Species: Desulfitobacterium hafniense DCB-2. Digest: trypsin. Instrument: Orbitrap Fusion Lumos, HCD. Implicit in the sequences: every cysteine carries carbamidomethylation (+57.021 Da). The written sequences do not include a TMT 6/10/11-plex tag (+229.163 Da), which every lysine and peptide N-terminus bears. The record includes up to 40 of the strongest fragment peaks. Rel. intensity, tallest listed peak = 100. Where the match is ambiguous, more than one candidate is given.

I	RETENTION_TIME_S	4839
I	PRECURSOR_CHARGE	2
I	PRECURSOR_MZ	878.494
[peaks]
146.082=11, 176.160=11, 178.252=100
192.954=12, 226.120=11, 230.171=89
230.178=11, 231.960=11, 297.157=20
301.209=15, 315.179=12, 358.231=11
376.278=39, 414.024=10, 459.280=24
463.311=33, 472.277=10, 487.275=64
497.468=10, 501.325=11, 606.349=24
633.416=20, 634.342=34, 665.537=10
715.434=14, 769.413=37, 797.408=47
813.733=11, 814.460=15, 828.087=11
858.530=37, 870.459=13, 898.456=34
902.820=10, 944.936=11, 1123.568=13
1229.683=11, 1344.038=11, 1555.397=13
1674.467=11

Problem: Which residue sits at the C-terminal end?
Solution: The residue is lysine (K).

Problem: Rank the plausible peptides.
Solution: AGEFYTPQAVSK
Reliability: 0.99
Lower-ranked matches: n/a

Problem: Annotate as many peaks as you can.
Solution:
- 226.120: int(PQ)
- 230.171: intact tag
- 297.157: int(PQA)
- 301.209: b1
- 358.231: b2
- 376.278: y1
- 459.280: a3
- 463.311: y2
- 487.275: b3
- 606.349: a4
- 633.416: y4
- 634.342: b4
- 769.413: a5
- 797.408: b5
- 858.530: y6
- 870.459: a6
- 898.456: b6
- 1123.568: b8

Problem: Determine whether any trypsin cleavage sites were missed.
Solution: There are none.